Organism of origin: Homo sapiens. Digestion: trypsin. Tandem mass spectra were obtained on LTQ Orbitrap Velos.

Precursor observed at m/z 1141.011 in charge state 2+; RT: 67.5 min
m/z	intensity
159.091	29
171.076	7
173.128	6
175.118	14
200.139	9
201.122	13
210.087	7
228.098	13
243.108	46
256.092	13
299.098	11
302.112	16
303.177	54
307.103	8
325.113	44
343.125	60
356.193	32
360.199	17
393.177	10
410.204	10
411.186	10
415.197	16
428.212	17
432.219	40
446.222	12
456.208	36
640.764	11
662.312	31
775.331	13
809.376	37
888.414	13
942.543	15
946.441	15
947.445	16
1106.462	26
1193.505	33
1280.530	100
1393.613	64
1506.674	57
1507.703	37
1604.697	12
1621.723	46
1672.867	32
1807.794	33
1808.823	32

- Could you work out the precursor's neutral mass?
  2280.007 Da = 2 × (m/z − 1.00728).

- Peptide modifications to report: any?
  Yes, specifically carbamidomethylation on C12.

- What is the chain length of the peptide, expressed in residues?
  Number of residues: 19.

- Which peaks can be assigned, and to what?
  159.091 -> imm W, 173.128 -> int SL-CO, 175.118 -> y1, 201.122 -> int SL, 256.092 -> b3-H2O, 302.112 -> int WD, 303.177 -> y2, 343.125 -> b4-H2O, 415.197 -> y3-NH3, 432.219 -> y3, 456.208 -> b5-H2O, 640.764 -> y10++, 662.312 -> y5, 775.331 -> b7, 809.376 -> y6, 888.414 -> b8, 946.441 -> y7, 947.445 -> y7 isotope, 1106.462 -> y8, 1193.505 -> y9, 1280.530 -> y10, 1393.613 -> y11, 1506.674 -> y12, 1604.697 -> y13-NH3, 1621.723 -> y13, 1807.794 -> y14

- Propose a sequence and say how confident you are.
  DGTSLWDLLSSC[Carbamidomethyl]HFTEEQR - 99%

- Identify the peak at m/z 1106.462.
  The signal at m/z 1106.462 is annotated y8: the last 8 residues (CHFTEEQR), charge 1+.

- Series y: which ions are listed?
  y1, y2, y3, y5, y6, y7, y8, y9, y10, y11, y12, y13 and y14.

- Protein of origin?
  Epiplakin (EPPK1, P58107), residues 1140 to 1158.